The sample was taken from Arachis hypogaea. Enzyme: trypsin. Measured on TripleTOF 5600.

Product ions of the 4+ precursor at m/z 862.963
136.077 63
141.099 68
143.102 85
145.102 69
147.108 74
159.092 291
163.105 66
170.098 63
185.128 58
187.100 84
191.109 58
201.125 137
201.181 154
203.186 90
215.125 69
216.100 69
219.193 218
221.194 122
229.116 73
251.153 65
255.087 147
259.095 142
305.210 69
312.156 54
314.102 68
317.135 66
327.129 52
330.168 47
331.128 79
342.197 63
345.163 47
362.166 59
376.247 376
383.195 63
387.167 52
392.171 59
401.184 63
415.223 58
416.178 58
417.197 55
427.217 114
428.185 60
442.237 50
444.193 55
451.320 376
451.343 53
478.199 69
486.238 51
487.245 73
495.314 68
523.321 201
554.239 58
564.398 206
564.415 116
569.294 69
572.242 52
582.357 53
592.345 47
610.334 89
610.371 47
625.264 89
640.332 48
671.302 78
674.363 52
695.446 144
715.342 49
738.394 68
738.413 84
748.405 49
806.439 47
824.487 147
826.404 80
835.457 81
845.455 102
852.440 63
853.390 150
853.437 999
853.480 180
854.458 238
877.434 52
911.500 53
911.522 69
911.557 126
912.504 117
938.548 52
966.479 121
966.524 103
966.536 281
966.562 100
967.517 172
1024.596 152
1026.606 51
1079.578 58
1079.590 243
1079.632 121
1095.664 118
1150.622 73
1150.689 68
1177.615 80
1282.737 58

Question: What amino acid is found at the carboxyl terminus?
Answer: Residue: lysine (K).

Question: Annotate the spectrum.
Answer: 159.092 immonium W | 216.100 internal GGT | 312.156 internal TVE-H2O | 330.168 internal TVE | 331.128 internal SQD | 376.247 b1 | 387.167 internal EWA | 451.320 y1 | 486.238 internal VEWA | 495.314 a2 | 523.321 b2 | 564.398 y2 | 582.357 a3 | 592.345 b3-H2O | 695.446 y3 | 738.413 b4 | 824.487 y4 | 853.437 b5 | 911.522 y5 | 966.524 b6 | 1024.596 y6 | 1079.590 b7 | 1150.622 b8

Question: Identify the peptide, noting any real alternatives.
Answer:
  (+304.21)-AFSQDLIAGGTESSAVTVEWAISEMLK(+304.21), 0.99

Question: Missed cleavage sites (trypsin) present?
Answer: Missed sites: 0.

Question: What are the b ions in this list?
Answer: b1, b2, b4, b5, b6, b7 and b8.

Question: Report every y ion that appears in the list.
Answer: y1, y2, y3, y4, y5 and y6.